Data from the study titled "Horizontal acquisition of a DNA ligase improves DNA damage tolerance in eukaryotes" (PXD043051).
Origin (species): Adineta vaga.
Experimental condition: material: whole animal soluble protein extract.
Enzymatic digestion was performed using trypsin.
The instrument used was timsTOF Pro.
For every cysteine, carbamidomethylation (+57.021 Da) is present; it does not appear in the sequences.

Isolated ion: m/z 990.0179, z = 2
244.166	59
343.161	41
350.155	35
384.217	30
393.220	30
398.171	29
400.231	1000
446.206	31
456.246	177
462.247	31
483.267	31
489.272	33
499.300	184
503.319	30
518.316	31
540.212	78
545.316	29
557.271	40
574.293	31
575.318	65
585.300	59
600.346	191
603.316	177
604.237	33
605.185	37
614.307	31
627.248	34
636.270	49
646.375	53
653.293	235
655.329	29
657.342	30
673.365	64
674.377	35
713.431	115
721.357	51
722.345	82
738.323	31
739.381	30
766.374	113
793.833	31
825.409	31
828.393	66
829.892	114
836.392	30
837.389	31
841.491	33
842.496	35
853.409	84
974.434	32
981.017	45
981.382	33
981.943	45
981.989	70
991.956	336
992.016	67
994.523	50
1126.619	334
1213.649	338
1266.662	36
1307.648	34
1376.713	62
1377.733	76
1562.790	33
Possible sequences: {"IINDFYSPTSQLTVPQR": "confident, 99%"}
Elemental formula: C89H139N23O28 | Calculated mass: 1978.0160 Da | Share of listed intensity explained: 59% | Bond coverage: 9 of 16 | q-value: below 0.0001 | Stretches of unproven order: I1-D4, P8-S10, P15-R17
Identified fragments: internal IND at 343.161, internal FYS at 398.171, y3 at 400.231, b4 at 456.246, y4 at 499.300, internal NDFY at 540.212, a5 at 575.318, b5-H2O at 585.300, y5 at 600.346, b5 at 603.316, y6 at 713.431, b6 at 766.374, a7 at 825.409, b7-NH3 at 836.392, b7-NH3+i at 837.389, y7 at 841.491, y7+i at 842.496, b7 at 853.409, prec-H2O²⁺ at 981.017, y10 at 1126.619, y11 at 1213.649, y12 at 1376.713, b14-NH3 at 1562.790